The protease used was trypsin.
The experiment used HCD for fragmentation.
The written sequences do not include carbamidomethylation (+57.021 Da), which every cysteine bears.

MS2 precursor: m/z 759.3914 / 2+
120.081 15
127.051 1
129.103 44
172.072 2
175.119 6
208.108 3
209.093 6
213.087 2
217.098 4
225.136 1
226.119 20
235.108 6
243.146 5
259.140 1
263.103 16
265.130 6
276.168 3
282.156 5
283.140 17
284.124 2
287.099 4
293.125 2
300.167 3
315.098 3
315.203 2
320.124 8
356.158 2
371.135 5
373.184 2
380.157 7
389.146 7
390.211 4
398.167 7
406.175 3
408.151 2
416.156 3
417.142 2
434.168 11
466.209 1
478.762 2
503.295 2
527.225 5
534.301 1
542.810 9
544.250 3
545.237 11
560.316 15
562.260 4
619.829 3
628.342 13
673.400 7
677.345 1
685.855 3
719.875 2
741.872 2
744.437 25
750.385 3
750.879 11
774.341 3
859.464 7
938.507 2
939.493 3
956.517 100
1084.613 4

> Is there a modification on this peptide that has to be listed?
No, nothing to report.

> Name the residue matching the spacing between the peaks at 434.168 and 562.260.
The gap equals 128.092 and corresponds to lysine (K), which has a residue mass of 128.095.

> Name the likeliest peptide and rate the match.
FDGNKPDALGLNTR, very strong

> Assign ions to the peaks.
{"175.119": "y1", "276.168": "y2", "390.211": "y3", "503.295": "y4", "560.316": "y5", "673.400": "y6", "744.437": "y7", "859.464": "y8", "956.517": "y9", "478.762": "y9^2+", "1084.613": "y10", "542.810": "y10^2+", "628.342": "y12^2+", "685.855": "y13^2+", "263.103": "b2", "320.124": "b3", "434.168": "b4", "562.260": "b5", "774.341": "b7", "259.140": "y2-NH3", "373.184": "y3-NH3", "938.507": "y9-H2O", "939.493": "y9-NH3", "534.301": "y10-NH3^2+", "619.829": "y12-NH3^2+", "677.345": "y13-NH3^2+", "416.156": "b4-H2O", "417.142": "b4-NH3", "544.250": "b5-H2O", "545.237": "b5-NH3", "235.108": "a2", "406.175": "a4", "750.385": "prec-H2O^2+", "750.879": "prec-NH3^2+", "172.072": "int. GN", "213.087": "int. PD", "243.146": "int. NK", "284.124": "int. PDA", "287.099": "int. DGN", "300.167": "int. GNK", "120.081": "Imm-F"}

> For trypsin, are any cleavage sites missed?
No site was missed.